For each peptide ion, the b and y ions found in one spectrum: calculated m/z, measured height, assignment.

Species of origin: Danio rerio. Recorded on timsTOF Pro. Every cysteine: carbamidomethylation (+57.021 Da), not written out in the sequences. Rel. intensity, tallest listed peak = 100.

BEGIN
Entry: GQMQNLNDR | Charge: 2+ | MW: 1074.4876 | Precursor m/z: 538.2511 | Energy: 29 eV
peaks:
#1 290.146: 21 (y2)
#2 404.189: 42 (y3)
#3 445.186: 27 (b4)
#4 517.273: 49 (y4)
#5 559.229: 11 (b5)
#6 631.316: 56 (y5)
#7 759.374: 37 (y6)
#8 786.356: 10 (b7)
#9 890.415: 100 (y7)
#10 901.383: 22 (b8)
END

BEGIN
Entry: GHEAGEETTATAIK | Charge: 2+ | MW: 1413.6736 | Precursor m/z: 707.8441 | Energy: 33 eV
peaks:
#1 260.197: 66 (y2)
#2 324.130: 70 (b3)
#3 452.189: 60 (b5)
#4 503.319: 100 (y5)
#5 1020.521: 18 (y10)
END

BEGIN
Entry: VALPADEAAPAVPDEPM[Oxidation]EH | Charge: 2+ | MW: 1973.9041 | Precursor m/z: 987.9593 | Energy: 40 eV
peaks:
#1 284.197: 11 (b3)
#2 285.119: 56 (y2)
#3 381.250: 52 (b4)
#4 452.287: 41 (b5)
#5 529.208: 49 (y4)
#6 567.314: 52 (b6)
#7 658.250: 31 (y5)
#8 696.356: 27 (b7)
#9 767.393: 49 (b8)
#10 773.277: 35 (y6)
#11 838.430: 15 (b9)
#12 870.330: 100 (y7)
#13 935.483: 40 (b10)
#14 1006.520: 12 (b11)
#15 1105.589: 44 (b12)
#16 1137.488: 16 (y10)
#17 1208.525: 38 (y11)
#18 1408.605: 36 (y13)
END

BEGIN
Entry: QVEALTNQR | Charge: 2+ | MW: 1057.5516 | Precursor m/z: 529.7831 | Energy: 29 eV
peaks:
#1 228.134: 12 (b2)
#2 303.178: 6 (y2)
#3 357.177: 9 (b3)
#4 417.220: 8 (y3)
#5 428.214: 10 (b4)
#6 518.268: 100 (y4)
#7 541.298: 7 (b5)
#8 631.352: 37 (y5)
#9 642.346: 5 (b6)
#10 702.389: 19 (y6)
#11 831.432: 49 (y7)
#12 930.500: 13 (y8)
END

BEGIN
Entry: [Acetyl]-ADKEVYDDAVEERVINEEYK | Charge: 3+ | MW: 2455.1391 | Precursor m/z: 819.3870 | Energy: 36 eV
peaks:
#1 310.176: 82 (y2)
#2 486.219: 98 (b4)
#3 568.261: 22 (y4)
#4 585.288: 45 (b5)
#5 682.304: 100 (y5)
#6 739.878: 47 (y12^2)
#7 797.391: 69 (y13^2)
#8 887.928: 82 (b15^2)
#9 936.437: 98 (y15^2)
#10 944.950: 39 (b16^2)
#11 985.971: 18 (y16^2)
#12 1009.471: 39 (b17^2)
#13 1050.492: 49 (y17^2)
#14 1073.992: 80 (b18^2)
#15 1114.540: 63 (y18^2)
END

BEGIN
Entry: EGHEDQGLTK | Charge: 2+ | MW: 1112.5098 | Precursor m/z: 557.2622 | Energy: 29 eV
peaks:
#1 248.160: 54 (y2)
#2 324.130: 50 (b3)
#3 418.266: 74 (y4)
#4 453.173: 67 (b4)
#5 546.325: 93 (y5)
#6 568.200: 50 (b5)
#7 661.352: 83 (y6)
#8 696.258: 37 (b6)
#9 753.280: 22 (b7)
#10 790.394: 100 (y7)
#11 866.364: 24 (b8)
#12 967.412: 78 (b9)
#13 984.474: 85 (y9)
END